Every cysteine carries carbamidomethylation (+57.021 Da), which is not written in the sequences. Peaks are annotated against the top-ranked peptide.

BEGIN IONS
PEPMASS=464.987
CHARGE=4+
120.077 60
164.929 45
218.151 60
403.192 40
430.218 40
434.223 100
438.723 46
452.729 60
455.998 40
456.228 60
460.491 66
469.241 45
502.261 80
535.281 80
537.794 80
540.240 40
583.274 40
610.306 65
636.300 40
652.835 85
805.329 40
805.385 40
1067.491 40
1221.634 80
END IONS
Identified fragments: y4 = 434.223, b13-H2O++ = 652.835, b10++ = 502.261, y5 = 535.281, b12 = 1221.634, p-H2O++++ = 460.491, y2 = 218.151, b9++ = 452.729, b8++ = 403.192, b8 = 805.385
What it could be:
  LAHAM(ox)GAHVVAFTTSEAK, 90%
Elemental formula: C81H129N23O25S | Calculated monoisotopic mass: 1855.9251 Da | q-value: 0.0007 | Taxon: Escherichia coli | Precursor neutral mass: 1855.919 Da

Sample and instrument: The analysed material came from Escherichia coli. Sample details: extract: phosphopeptide enrichment. Protease: trypsin. Spectra were acquired on TripleTOF 5600.